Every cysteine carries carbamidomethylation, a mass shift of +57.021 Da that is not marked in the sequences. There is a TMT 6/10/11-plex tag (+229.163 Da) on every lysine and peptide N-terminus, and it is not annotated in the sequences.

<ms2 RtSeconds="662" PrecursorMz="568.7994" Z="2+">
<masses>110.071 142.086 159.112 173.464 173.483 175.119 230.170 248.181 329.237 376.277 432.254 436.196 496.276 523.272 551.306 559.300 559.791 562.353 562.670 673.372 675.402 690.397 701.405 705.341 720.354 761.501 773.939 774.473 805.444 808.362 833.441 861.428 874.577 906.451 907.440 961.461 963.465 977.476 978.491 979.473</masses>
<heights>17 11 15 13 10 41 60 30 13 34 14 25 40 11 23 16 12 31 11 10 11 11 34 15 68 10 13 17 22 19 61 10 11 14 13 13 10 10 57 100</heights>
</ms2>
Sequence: VLSGDCTR
Confidence in the match: 95%
Modifications: only the fixed ones
Elemental formula: C43[13C]4H82N13[15N]O16S
Matched intensity: 29%
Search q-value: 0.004
Residues the ladder does not order: L2-D5
Assignments:
| m/z | ion |
|---|---|
| 175.12 | y1 |
| 230.17 | whole tag |
| 329.24 | b1 |
| 436.20 | y3 |
| 559.79 | precursor-H2O++ |
| 701.41 | b5 |
| 808.36 | y7 |
| 833.44 | a6 |
| 861.43 | b6 |

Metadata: In terms of species, the sample is from Chlamydomonas reinhardtii. Conditions of this sample: material: extracellular vesicles from culture medium. enzyme=trypsin. Recorded with HCD fragmentation (instrument: Orbitrap Fusion).